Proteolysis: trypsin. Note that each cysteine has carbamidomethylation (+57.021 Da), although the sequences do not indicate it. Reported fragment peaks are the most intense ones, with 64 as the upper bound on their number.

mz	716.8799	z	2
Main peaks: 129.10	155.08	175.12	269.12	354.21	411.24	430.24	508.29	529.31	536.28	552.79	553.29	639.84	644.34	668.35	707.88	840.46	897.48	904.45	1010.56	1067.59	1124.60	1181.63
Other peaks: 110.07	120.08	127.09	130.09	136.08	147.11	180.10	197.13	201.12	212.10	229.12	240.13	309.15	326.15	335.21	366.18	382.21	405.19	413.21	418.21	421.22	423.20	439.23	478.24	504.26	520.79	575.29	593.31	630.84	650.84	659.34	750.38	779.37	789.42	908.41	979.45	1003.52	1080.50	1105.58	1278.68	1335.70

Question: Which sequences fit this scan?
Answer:
#1 PGPGGGLGPVDVPSAR - 99%

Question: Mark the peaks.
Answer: 897.48 (y9+), 529.31 (y5+), 639.84 (y14++), 840.46 (y8+), 430.24 (y4+), 668.35 (y15++), 904.45 (b11+), 175.12 (y1+), 536.28 (b7+), 155.08 (b2+), 508.29 (a7+), 1181.63 (y13+), 1010.56 (y10+), 1067.59 (y11+), 1124.60 (y12+), 269.12 (internal-GPGG), 707.88 (precursor-H2O++), 644.34 (y6+), 382.21 (internal-PGGGL), 439.23 (internal-PGGGLG), 127.09 (a2+), 575.29 (b8-H2O+), 366.18 (b5+), 212.10 (internal-GPG), 1335.70 (y15+), 309.15 (b4+), 413.21 (y4-NH3+), 423.20 (b6+), 630.84 (y14-H2O++), 1278.68 (y14+), 405.19 (b6-H2O+), 593.31 (b8+), 1003.52 (b12+), 789.42 (b10+), 197.13 (internal-PV), 659.34 (y15-H2O++)

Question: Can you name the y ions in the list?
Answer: y1, y4, y5, y6, y8, y9, y10, y11, y12, y13, y14 and y15.